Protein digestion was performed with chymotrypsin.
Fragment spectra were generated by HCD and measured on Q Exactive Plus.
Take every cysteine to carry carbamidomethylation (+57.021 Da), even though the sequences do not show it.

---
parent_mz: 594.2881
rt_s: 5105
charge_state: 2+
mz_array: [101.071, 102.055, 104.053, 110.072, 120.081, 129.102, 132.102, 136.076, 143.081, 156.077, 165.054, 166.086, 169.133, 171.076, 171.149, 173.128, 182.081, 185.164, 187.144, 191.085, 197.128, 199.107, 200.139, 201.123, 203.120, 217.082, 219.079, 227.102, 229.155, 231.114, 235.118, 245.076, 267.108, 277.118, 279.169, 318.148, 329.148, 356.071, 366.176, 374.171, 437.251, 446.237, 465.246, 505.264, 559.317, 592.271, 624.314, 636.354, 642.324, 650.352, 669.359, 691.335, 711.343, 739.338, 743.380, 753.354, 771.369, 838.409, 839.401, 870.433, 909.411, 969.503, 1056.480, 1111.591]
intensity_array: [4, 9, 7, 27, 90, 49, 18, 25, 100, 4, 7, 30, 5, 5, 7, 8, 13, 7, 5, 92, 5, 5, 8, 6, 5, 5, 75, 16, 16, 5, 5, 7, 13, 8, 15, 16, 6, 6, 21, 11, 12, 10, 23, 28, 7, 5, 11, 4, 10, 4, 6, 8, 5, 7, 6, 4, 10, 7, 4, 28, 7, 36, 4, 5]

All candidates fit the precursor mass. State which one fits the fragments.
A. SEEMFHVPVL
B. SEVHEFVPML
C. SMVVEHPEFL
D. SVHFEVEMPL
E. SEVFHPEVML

C (SMVVEHPEFL). How many b and y ions does each candidate match? 3 for A, 3 for B, 11 for C, 3 for D and 3 for E.

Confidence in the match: good, 90%
Ions assigned:
132.102  y1
279.169  y2
505.264  y4
642.324  y5
771.369  y6
870.433  y7
969.503  y8
219.079  b2
318.148  b3
909.411  b8
1056.480  b9
624.314  y5-H2O
753.354  y6-H2O
191.085  a2
199.107  int. PE-CO
203.120  int. MV-CO
227.102  int. PE
231.114  int. MV
235.118  int. HP
267.108  int. EH
277.118  int. EF
366.176  int. VEH
374.171  int. PEF
465.246  int. VVEH
102.055  imm E
104.053  imm M
110.072  imm H
120.081  imm F